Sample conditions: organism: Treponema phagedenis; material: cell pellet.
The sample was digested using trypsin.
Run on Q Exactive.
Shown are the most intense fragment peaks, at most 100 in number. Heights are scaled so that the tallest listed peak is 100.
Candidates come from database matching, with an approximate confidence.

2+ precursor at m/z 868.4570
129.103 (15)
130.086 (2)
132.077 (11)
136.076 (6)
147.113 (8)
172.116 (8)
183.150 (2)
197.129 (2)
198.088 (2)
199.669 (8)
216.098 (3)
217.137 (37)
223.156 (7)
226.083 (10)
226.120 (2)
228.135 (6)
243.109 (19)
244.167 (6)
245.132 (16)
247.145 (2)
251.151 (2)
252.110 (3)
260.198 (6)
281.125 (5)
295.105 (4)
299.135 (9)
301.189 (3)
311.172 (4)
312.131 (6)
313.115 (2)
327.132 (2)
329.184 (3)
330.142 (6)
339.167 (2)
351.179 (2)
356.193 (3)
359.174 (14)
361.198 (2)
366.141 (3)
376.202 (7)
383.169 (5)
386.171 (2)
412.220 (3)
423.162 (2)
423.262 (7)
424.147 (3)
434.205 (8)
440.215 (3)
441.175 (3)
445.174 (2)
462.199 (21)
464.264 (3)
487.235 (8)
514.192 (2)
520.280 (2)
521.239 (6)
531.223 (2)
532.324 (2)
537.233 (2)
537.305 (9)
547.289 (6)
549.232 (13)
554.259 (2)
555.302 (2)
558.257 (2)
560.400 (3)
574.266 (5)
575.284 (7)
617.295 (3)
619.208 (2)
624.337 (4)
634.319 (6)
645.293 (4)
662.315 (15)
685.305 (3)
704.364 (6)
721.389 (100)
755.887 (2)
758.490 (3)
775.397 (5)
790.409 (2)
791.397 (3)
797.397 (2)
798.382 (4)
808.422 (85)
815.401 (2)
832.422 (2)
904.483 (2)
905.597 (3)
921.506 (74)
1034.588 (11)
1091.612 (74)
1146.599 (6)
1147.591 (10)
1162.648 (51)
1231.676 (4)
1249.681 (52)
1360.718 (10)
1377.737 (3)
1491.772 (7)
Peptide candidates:
1. MLNQSAGIISPSNYIK	almost certain
Mods: none
Chemical formula: C76H126N20O24S
Mass error: +1.1 ppm
Matched intensity: 76%
Neutral mass: 1734.899 Da
Peak identities: y1-H2O+ = 129.10, y1-NH3+ = 130.09, Y immonium = 136.08, y1+ = 147.11, QS-H2O internal = 198.09, QS internal = 216.10, a2+ = 217.14, LN internal = 228.14, NQ internal = 243.11, b2+ = 245.13, y2+ = 260.20, PSN-H2O internal = 281.13, PSN internal = 299.14, NQS-H2O internal = 312.13, SAGI internal = 329.18, NQS internal = 330.14, LNQ internal = 356.19, b3+ = 359.17, SPSN internal = 386.17, y3+ = 423.26, PSNY internal = 462.20, b4+ = 487.24, y4-NH3+ = 520.28, y4+ = 537.31, b5+ = 574.27, PSNYI internal = 575.28, y5+ = 624.34, b7-NH3+ = 685.31, y6-NH3+ = 704.36, y6+ = 721.39, y7-H2O+ = 790.41, y7-NH3+ = 791.40, b8-H2O+ = 797.40, b8-NH3+ = 798.38, y7+ = 808.42, y8-NH3+ = 904.48, y8+ = 921.51, y9+ = 1034.59, y10+ = 1091.61, y11+ = 1162.65, y12-H2O+ = 1231.68, y12+ = 1249.68, y13-NH3+ = 1360.72, y13+ = 1377.74, y14+ = 1491.77